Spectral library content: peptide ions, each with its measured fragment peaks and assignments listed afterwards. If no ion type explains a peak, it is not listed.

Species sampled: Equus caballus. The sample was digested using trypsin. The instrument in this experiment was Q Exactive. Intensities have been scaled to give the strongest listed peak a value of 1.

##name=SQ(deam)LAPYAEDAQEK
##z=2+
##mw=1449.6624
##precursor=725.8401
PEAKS
130.087: 0.064 "y1-NH3"
136.076: 0.089 "immonium Y"
141.102: 0.031 "internal AP-CO"
147.113: 0.106 "y1"
169.097: 0.034 "internal AP"
185.129: 0.037 "internal LA"
189.087: 0.298 "a2"
199.072: 0.042 "b2-H2O"
217.082: 1.000 "b2"
233.129: 0.232 "internal PY-CO"
258.108: 0.032 "internal QE"
258.145: 0.070 "y2-H2O"
261.124: 0.108 "internal PY"
276.156: 0.042 "y2"
312.155: 0.053 "b3-H2O"
316.114: 0.047 "internal AED"
330.166: 0.471 "b3"
332.160: 0.091 "internal APY"
383.192: 0.032 "b4-H2O"
386.204: 0.045 "y3-H2O"
387.187: 0.040 "y3-NH3"
401.205: 0.030 "b4"
404.214: 0.034 "y3"
461.203: 0.090 "internal PYAE"
475.252: 0.142 "y4"
576.230: 0.089 "internal PYAED"
590.279: 0.085 "y5"
647.266: 0.055 "internal PYAEDA"
719.322: 0.067 "y6"
790.358: 0.202 "y7"
953.421: 0.103 "y8"
1050.473: 0.331 "y9"
1121.507: 0.037 "y10"
END
P(correct): 0.98